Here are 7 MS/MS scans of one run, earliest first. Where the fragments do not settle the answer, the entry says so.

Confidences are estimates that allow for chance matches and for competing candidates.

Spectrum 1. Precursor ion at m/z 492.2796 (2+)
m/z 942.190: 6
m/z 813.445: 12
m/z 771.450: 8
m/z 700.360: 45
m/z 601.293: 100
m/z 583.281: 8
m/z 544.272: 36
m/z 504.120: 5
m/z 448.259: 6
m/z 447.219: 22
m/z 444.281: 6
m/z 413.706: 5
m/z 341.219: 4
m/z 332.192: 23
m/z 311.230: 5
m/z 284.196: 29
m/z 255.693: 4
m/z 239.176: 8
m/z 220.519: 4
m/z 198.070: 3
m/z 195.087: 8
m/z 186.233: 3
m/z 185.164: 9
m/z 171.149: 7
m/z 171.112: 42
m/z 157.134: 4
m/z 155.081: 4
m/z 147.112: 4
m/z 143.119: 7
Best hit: IGLGDPAVNK 65%; alternatively something unlisted 35%
Labelled peaks: a2 at 143.119 | y1 at 147.112 | b2 at 171.112 | b3 at 284.196 | b4 at 341.219 | y7 at 700.360 | y8 at 813.445

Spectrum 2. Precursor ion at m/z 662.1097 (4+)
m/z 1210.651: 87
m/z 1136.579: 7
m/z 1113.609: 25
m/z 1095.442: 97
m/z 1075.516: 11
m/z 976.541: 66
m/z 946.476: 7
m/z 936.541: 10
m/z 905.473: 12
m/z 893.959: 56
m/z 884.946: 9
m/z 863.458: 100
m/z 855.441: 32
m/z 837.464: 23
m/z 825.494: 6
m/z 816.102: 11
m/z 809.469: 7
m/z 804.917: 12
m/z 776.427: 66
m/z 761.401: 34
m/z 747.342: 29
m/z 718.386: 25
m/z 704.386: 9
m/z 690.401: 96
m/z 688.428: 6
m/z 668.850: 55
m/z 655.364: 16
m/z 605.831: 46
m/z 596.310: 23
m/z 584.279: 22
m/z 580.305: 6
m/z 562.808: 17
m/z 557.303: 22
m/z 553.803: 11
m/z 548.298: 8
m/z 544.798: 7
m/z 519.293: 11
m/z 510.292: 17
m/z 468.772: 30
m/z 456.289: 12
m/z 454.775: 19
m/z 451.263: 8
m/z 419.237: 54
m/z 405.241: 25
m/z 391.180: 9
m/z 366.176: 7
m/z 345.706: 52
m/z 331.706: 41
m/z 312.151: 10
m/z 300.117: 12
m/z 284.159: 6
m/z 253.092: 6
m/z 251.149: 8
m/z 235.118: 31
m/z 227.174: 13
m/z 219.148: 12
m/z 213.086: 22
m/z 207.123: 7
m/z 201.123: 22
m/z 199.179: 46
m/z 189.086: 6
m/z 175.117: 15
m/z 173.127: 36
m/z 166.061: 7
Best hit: SLVRPHFVTSPDVPHLSPVEIYR 99%
Labelled peaks: a2 at 173.127 | y1 at 175.117 | TS internal at 189.086 | b2 at 201.123 | PH-CO internal at 207.123 | PD internal at 213.086 | PH internal at 235.118 | HL internal at 251.149 | SPV internal at 284.159 | SPD internal at 300.117 | b6²⁺ at 345.706 | b7²⁺ at 419.237 | y3 at 451.263 | b4 at 456.289 | b8²⁺ at 468.772 | b9-H2O²⁺ at 510.292 | b9²⁺ at 519.293 | y9-H2O²⁺ at 548.298 | b10-H2O²⁺ at 553.803 | y9²⁺ at 557.303 | b10²⁺ at 562.808 | y4 at 580.305 | y10²⁺ at 605.831 | y11²⁺ at 655.364 | b12²⁺ at 668.850 | b6 at 690.401 | b13²⁺ at 718.386 | y13²⁺ at 761.401 | y6 at 776.427 | y14²⁺ at 804.917 | a7 at 809.469 | b7 at 837.464 | y15²⁺ at 855.441 | y7 at 863.458 | b8 at 936.541 | y8 at 976.541 | y9 at 1113.609 | y10 at 1210.651

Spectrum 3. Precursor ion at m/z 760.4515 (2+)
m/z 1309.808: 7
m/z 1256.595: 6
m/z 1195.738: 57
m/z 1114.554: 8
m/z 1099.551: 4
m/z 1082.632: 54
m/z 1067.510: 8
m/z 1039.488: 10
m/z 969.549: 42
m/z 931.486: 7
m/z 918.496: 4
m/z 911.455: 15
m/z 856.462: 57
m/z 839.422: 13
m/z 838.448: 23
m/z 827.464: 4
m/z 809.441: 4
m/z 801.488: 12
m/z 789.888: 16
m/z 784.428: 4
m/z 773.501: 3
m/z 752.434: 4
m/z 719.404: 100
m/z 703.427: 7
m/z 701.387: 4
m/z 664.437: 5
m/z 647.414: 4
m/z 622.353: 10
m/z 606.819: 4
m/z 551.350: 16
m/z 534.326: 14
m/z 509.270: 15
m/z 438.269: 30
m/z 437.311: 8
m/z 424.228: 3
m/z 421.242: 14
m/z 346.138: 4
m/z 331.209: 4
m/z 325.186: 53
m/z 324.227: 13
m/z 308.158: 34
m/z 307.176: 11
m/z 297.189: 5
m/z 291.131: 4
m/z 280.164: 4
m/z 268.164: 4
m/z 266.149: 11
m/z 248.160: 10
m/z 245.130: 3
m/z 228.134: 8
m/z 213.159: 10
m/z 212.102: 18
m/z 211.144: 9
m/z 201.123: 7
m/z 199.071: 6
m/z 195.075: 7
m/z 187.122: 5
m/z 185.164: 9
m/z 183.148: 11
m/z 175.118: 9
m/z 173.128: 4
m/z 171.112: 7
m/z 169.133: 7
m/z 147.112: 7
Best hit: NPILLLHPLGGFTK 99%
Labelled peaks: y1 at 147.112 | LG internal at 171.112 | PI-CO internal at 183.148 | b2-NH3 at 195.075 | PI internal at 211.144 | b2 at 212.102 | LGG internal at 228.134 | y2 at 248.160 | PLG internal at 268.164 | a3 at 297.189 | b3-H2O at 307.176 | b3-NH3 at 308.158 | PIL internal at 324.227 | b3 at 325.186 | b4-NH3 at 421.242 | PILL internal at 437.311 | b4 at 438.269 | y5 at 509.270 | b5-NH3 at 534.326 | b5 at 551.350 | y6 at 622.353 | b6-NH3 at 647.414 | b6 at 664.437 | y13²⁺ at 703.427 | y7 at 719.404 | a7 at 773.501 | b7 at 801.488 | y8-H2O at 838.448 | y8 at 856.462 | y9 at 969.549 | y10 at 1082.632

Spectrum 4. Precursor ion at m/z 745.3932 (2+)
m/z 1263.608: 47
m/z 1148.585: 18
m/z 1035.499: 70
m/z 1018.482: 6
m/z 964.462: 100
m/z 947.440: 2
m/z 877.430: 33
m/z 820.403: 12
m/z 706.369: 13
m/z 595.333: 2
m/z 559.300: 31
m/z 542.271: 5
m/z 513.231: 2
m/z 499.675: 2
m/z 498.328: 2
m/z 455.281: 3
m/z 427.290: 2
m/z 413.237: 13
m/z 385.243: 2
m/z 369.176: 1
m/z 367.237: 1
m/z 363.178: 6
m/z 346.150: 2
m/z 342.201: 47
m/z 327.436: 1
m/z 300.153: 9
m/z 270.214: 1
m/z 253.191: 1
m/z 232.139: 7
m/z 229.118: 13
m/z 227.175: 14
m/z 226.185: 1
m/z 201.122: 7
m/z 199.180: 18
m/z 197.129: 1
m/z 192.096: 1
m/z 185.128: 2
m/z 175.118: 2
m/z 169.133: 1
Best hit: no reliable match

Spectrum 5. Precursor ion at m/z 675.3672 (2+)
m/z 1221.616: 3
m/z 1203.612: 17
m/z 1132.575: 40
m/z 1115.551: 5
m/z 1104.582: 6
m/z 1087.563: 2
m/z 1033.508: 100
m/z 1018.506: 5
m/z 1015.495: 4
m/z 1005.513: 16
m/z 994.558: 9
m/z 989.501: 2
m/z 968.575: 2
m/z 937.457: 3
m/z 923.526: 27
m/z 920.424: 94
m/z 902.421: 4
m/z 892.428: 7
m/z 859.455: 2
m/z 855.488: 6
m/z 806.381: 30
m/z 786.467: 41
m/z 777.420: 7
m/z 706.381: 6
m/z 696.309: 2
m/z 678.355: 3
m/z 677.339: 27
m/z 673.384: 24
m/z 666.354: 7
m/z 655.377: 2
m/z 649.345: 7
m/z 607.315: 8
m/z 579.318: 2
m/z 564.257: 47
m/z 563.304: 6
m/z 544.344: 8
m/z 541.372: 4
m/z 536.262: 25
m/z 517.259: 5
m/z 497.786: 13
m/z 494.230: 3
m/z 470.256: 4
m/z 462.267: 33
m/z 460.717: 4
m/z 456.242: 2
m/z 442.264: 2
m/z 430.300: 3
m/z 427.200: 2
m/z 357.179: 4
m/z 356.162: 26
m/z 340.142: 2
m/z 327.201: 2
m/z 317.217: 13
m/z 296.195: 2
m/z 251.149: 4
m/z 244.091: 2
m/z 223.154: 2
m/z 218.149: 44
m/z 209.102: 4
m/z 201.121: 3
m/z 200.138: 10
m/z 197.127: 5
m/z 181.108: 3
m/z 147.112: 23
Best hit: [Gln->pyro-Glu]-QLMAHLENLVAK 99%
Labelled peaks: y1 at 147.112 | AH-CO internal at 181.108 | a2 at 197.127 | y2-H2O at 200.138 | y2-NH3 at 201.121 | AH internal at 209.102 | y2 at 218.149 | HL-CO internal at 223.154 | EN internal at 244.091 | HL internal at 251.149 | y3 at 317.217 | NLV internal at 327.201 | MAH internal at 340.142 | b3 at 356.162 | b4 at 427.200 | y4 at 430.300 | ENLV internal at 456.242 | b8²⁺ at 460.717 | y8²⁺ at 462.267 | LENL internal at 470.256 | HLEN internal at 494.230 | y9²⁺ at 497.786 | b9²⁺ at 517.259 | a5 at 536.262 | y5 at 544.344 | y10²⁺ at 563.304 | b5 at 564.257 | a6 at 649.345 | y6-H2O at 655.377 | parent-H2O²⁺ at 666.354 | y6 at 673.384 | b6 at 677.339 | y7 at 786.467 | b7 at 806.381 | a8 at 892.428 | b8-H2O at 902.421 | b8 at 920.424 | y8 at 923.526 | y9 at 994.558 | a9 at 1005.513 | b9-H2O at 1015.495 | b9 at 1033.508 | a10 at 1104.582 | b10-NH3 at 1115.551 | b10 at 1132.575 | b11 at 1203.612

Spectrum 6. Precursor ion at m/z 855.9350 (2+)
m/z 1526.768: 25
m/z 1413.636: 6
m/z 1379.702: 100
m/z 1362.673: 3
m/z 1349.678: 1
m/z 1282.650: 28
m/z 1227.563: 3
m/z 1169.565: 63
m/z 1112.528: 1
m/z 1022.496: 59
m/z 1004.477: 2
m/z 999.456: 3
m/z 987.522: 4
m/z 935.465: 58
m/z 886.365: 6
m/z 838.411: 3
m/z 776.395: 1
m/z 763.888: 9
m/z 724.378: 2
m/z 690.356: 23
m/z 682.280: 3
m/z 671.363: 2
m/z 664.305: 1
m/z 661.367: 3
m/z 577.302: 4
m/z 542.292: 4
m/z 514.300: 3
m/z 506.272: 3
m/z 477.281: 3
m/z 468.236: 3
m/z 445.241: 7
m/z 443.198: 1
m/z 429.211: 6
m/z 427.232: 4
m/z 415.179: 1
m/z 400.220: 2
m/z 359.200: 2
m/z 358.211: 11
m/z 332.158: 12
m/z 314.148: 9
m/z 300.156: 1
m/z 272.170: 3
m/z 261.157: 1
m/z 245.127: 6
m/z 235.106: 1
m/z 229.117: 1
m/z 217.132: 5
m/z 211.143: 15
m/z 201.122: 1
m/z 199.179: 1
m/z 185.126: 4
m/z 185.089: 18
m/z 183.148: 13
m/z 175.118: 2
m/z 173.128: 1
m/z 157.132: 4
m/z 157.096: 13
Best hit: SPFPLFSPNFAFSPR 99%
Labelled peaks: a2 at 157.096 | y1 at 175.118 | PL-CO internal at 183.148 | b2 at 185.089 | PL internal at 211.143 | PF-CO internal at 217.132 | FS internal at 235.106 | PF internal at 245.127 | LF internal at 261.157 | y2 at 272.170 | b3-H2O at 314.148 | b3 at 332.158 | FPL internal at 358.211 | y3 at 359.200 | b4 at 429.211 | PLFS internal at 445.241 | y8²⁺ at 468.236 | y4 at 506.272 | a5 at 514.300 | b5 at 542.292 | y5 at 577.302 | PNFAFS internal at 664.305 | y12²⁺ at 690.356 | y6 at 724.378 | y13²⁺ at 763.888 | b7 at 776.395 | y7 at 838.411 | y8 at 935.465 | y9-H2O at 1004.477 | y9 at 1022.496 | y10 at 1169.565 | y11 at 1282.650 | y12-NH3 at 1362.673 | y12 at 1379.702 | y13 at 1526.768

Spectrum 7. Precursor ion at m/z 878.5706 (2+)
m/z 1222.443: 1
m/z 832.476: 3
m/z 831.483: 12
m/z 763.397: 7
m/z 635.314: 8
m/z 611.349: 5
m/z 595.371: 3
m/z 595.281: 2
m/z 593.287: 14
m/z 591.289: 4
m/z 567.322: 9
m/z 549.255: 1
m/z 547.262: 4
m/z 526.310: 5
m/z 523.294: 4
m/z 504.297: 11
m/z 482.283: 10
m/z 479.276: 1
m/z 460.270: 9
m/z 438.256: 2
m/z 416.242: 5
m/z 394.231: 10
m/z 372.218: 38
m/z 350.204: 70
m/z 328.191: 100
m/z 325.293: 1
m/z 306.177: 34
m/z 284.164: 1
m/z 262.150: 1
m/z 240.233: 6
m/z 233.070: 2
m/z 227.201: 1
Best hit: unknown

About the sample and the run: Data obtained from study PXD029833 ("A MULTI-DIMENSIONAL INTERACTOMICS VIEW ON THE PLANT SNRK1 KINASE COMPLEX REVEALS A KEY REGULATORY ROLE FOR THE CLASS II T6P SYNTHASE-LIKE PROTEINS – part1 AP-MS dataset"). The biological source of the sample is Arabidopsis thaliana. The digestion used trypsin.